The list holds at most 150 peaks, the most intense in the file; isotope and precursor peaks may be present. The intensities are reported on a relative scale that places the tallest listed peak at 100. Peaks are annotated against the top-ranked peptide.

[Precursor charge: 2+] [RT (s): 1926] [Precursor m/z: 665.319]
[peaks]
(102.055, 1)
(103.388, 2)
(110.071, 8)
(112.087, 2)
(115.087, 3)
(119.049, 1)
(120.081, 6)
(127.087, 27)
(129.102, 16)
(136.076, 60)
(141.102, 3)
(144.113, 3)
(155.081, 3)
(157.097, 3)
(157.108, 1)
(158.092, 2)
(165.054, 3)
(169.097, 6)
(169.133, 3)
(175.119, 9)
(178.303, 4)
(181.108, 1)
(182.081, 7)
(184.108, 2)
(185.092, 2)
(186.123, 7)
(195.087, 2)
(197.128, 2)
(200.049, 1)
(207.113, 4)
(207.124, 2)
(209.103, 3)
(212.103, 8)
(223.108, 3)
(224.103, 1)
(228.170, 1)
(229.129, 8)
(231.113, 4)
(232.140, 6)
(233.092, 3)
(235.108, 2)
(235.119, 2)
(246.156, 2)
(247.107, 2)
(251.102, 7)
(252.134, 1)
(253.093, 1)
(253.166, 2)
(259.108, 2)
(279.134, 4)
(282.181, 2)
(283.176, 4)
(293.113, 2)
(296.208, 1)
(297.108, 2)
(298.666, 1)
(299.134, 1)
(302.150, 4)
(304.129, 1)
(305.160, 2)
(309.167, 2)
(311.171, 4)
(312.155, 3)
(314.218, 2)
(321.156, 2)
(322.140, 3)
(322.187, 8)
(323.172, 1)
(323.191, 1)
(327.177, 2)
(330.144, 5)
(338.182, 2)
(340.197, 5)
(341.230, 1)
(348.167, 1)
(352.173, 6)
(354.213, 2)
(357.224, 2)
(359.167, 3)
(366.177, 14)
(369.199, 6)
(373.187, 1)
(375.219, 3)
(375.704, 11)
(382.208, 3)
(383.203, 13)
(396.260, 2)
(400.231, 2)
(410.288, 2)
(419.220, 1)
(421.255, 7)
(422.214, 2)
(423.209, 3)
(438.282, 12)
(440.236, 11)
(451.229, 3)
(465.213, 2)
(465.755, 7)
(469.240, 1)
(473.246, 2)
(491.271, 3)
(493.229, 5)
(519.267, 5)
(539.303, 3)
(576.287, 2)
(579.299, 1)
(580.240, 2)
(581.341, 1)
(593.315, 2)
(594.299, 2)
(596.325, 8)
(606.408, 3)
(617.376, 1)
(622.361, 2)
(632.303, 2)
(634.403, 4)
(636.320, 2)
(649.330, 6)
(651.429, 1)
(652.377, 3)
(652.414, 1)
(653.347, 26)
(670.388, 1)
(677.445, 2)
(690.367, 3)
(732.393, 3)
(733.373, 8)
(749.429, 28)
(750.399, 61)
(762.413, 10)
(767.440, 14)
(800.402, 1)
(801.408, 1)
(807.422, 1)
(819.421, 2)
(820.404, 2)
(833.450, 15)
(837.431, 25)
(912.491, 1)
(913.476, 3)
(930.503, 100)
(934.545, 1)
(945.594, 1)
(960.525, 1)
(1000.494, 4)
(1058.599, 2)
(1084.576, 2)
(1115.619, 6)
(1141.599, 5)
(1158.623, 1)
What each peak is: y8 (750.399) | immonium Y (136.076) | y7 (653.347) | y9 (837.431) | y4 (440.236) | y8 2+ (375.704) | y1 (175.119) | immonium H (110.071) | int PGG (212.103) | y8-NH3 (733.373) | y6 (596.325) | immonium F (120.081) | y3 (369.199) | y2 (232.140) | y3-NH3 (352.173) | b3 (330.144) | int PGGVAH (519.267) | a3 (302.150) | a2 (231.113) | y10 (1000.494) | int PGGV (311.171) | y5 (539.303) | y4-NH3 (423.209) | int AYS (322.140) | int PGGVA (382.208) | b2 (259.108) | y1-NH3 (158.092) | y7-NH3 (636.320) | immonium R-NH3 (112.087) | y9-H2O (819.421) | y7 2+ (327.177) | y9-NH3 (820.404) | b5 (580.240) | y9 2+ (419.220) | y6 2+ (298.666) | int SPGG (299.134) | y1-H2O (157.108) | int AYS-H2O (304.129) | y6-NH3 (579.299)
Sequence: [-17.0265]-QFAYSPGGVAHGR
Estimated confidence: firm
Could also be: -
Modifications: cyclisation to pyroglutamate on the N-terminus
Formula: C60H84N18O17
Calculated monoisotopic mass: 1328.6262 Da
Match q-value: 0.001
Protein match: NADH dehydrogenase [ubiquinone] 1 beta subcomplex subunit 9 (O3P69_004004, A0AAW0UEG5)
Protein's organism: Scylla paramamosain
Measured neutral mass: 1328.623 Da
Order not fixed by the main ion series: Q1-F2

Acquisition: The biological source of the sample is Scylla paramamosain. Peptides were generated by digestion with trypsin. The measurements used Orbitrap Fusion Lumos as the mass spectrometer and HCD for fragmentation.